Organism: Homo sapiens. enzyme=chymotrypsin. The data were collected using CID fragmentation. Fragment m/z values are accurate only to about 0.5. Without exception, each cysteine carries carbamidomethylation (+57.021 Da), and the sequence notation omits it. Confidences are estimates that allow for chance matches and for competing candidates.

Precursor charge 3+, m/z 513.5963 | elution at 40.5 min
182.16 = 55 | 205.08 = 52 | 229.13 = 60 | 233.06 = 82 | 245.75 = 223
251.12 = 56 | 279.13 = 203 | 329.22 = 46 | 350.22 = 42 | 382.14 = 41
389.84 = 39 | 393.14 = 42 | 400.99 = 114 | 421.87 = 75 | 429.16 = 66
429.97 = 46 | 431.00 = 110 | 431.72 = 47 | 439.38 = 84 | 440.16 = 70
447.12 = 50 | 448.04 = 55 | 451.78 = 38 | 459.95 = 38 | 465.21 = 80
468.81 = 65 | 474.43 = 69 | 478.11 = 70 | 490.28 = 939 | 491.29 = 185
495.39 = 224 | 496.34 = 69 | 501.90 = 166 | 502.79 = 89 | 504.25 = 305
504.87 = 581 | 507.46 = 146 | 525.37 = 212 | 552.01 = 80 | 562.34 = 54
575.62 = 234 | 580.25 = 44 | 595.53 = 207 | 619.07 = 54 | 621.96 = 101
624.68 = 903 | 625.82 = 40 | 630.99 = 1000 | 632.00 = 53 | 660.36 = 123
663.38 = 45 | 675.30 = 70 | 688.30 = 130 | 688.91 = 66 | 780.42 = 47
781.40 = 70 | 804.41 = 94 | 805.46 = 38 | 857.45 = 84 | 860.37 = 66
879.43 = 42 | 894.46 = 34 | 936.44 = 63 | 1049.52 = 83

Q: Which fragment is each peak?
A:
393.14  y3 +ARF
490.28  y4 +P
245.75  y4^2+
660.36  y6 +GI
552.01  y10^2+
595.53  y11^2+ +S
630.99  y12^2+ +A
688.30  y13^2+ +D
279.13  b2 +YD
350.22  b3 +A
389.84  b7^2+
879.43  b8 +T
936.44  b9 +G
468.81  b9^2+
1049.52  b10 +I
525.37  b10^2+
621.96  y12-H2O^2+
251.12  a2
491.29  y4 M+1

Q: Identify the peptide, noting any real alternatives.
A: YDASNRATGIPARF
Posterior probability: 99%

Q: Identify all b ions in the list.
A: b2, b3, b7, b8, b9 and b10.

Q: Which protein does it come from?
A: Immunoglobulin kappa variable 3D-11 (IGKV3D-11, A0A0A0MRZ8), residues 69 to 82; the same sequence is also encoded elsewhere (other genes: 1).